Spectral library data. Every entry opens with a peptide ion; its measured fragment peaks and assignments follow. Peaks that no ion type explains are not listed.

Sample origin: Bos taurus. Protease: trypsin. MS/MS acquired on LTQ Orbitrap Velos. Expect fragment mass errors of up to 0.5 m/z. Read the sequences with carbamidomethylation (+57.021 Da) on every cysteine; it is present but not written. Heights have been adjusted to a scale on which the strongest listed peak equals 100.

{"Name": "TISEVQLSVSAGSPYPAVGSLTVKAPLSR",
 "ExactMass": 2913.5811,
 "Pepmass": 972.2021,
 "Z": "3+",
 "peakList": [[543.43,6,"y5"],[671.55,8,"y6"],[698.65,15,"y14^2"],[828.83,54,"y16^2 or y25^3"],[840.48,5,"b8-H2O"],[871.96,17,"y17^2 or y26^3"],[900.83,100,"y18^2 or y27^3"],[936.30,37,"y19^2"],[939.53,8,"b9-H2O"],[940.58,10,"b9-NH3"],[1029.39,19,"y21^2"],[1072.91,47,"y22^2 or b22^2"],[1097.54,14,"b11-H2O"],[1155.58,6,"b12-NH3"],[1193.49,18,"y24^2"],[1242.91,9,"y25^2"],[1395.92,5,"y14"]]}
Assignment confidence: 0.99

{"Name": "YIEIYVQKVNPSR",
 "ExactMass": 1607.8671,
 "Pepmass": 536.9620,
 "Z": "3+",
 "peakList": [[249.28,21,"a2"],[277.30,9,"b2"],[406.20,11,"b3"],[464.46,8,"y8^2"],[473.33,11,"y4"],[545.95,27,"y9^2"],[602.55,26,"y10^2"],[666.95,100,"y11^2"],[723.66,12,"y12^2"]]}
Assignment confidence: 0.98